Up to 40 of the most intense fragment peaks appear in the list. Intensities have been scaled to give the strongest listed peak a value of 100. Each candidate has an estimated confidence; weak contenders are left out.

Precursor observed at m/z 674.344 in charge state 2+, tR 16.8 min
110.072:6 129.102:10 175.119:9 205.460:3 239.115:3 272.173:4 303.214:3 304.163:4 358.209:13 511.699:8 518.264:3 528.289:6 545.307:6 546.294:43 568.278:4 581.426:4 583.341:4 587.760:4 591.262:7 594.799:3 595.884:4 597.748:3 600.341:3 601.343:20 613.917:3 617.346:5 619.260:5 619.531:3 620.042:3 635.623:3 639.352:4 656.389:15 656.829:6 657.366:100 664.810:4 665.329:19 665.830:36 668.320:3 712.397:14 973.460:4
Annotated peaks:
m/z 546.294: y10²⁺
m/z 665.830: p-NH3²⁺
m/z 665.329: p-H2O²⁺
m/z 712.397: y7
m/z 358.209: y4
m/z 129.102: y1-H2O
m/z 110.072: imm. H
m/z 619.260: b5-NH3
m/z 973.460: b8-NH3
m/z 239.115: b2-H2O
Interpretation: QQNQHPEKPGGK (confidence 90%)
Mods: none
Elemental formula: C56H90N20O19
Calculated monoisotopic mass: 1346.6691 Da
Intensity explained: 38%
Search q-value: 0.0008
Protein: Pericentriolar material 1 protein (PCM1, Q15154)
Observed mass: 1346.673 Da
Order taken from the database: N3-H5, P6-K8, P9-K12

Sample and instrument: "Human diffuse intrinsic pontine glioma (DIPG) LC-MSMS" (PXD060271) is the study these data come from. The material is from Homo sapiens. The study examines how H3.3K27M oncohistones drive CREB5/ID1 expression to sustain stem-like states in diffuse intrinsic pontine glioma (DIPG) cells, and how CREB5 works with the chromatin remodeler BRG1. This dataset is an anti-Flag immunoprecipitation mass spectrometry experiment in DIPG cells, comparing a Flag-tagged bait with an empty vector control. Sample conditions: material: cells; extract: anti-Flag immunoprecipitation. enzyme=trypsin. The measurements used Q Exactive HF as the mass spectrometer and HCD for fragmentation.